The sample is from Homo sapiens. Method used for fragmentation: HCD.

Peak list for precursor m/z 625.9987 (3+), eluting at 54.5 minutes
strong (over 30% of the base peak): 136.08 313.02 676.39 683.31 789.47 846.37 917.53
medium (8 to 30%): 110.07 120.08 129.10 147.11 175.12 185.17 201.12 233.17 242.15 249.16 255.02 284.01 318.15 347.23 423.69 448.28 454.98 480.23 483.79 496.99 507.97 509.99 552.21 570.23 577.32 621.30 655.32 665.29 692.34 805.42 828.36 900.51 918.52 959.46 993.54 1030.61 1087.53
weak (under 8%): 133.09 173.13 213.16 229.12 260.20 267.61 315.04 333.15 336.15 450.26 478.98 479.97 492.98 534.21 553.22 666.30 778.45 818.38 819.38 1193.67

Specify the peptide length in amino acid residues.
Number of residues: 17.

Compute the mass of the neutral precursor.
Mass (neutral) 1874.974 Da, computed as (m/z − 1.00728) × 3.

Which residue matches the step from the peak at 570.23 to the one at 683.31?
The two peaks differ by 113.08; this matches leucine or isoleucine (L/I), residue mass 113.08.

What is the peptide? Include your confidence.
HGSNSSLYLQLVETSLK
Reliability: 99%

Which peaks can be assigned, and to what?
[(110.07, "imm H"), (129.10, "y1-H2O"), (136.08, "imm Y"), (147.11, "y1"), (173.13, "int(SL-CO)"), (185.17, "int(LV-CO)"), (201.12, "int(SL)"), (213.16, "int(LV)"), (229.12, "int(VE)"), (242.15, "int(LQ)"), (260.20, "y2"), (333.15, "b7-H2O++"), (347.23, "y3"), (423.69, "b8++"), (448.28, "y4"), (450.26, "y8-H2O++"), (480.23, "b9++"), (552.21, "b6-H2O"), (570.23, "b6"), (577.32, "y5"), (655.32, "a7"), (676.39, "y6"), (683.31, "b7"), (789.47, "y7"), (818.38, "a8"), (819.38, "a8 13C"), (828.36, "b8-H2O"), (846.37, "b8"), (900.51, "y8-NH3"), (917.53, "y8"), (959.46, "b9"), (1030.61, "y9")]

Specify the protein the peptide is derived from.
Serine/threonine-protein kinase PDIK1L (PDIK1L, Q8N165), residues 86 to 102.

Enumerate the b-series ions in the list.
b6, b7, b8 and b9.

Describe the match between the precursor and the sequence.
The deviation from the calculated m/z of 625.9985 is +0.3 ppm.